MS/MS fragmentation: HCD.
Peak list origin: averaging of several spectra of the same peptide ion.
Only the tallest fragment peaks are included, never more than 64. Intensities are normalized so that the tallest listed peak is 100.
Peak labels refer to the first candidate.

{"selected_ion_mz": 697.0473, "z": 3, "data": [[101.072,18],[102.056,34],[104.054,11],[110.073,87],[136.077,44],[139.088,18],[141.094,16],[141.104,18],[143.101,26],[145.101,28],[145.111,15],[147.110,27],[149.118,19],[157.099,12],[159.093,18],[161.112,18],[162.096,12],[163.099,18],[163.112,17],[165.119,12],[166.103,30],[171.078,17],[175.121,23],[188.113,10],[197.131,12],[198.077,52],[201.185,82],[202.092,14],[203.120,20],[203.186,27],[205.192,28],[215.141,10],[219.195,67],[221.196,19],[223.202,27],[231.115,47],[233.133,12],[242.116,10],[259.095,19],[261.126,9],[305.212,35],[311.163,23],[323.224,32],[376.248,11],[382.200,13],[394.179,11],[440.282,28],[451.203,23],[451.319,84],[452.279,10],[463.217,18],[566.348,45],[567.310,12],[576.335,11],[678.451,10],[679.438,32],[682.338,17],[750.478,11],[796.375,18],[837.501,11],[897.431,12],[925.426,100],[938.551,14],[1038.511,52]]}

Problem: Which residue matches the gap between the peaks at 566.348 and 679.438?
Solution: The distance between the peaks is 113.090, which fits the residue mass of leucine or isoleucine (L/I), 113.084.

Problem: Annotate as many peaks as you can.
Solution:
ion	m/z
y1	451.319
y2	566.348
y3	679.438
y5	837.501
y6	938.551
b1	452.279
b2	567.310
b3	682.338
b4	796.375
b5	925.426
b6	1038.511
a5	897.431
imm. E	102.056
tag ion	305.212

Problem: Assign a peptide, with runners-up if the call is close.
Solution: [iTRAQ8plex]-FDDNEIITSAIDK[iTRAQ8plex]
Reliability: 0.99

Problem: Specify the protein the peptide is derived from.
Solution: Protein YibA (yibA, P0ADK6), residues 264 to 276.

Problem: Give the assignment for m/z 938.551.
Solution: Peak at m/z 938.551, assigned y6: the last 6 residues (TSAIDK), charge 1+.

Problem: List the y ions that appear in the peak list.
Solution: y1, y2, y3, y5 and y6.

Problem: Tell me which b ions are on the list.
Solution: b1, b2, b3, b4, b5 and b6.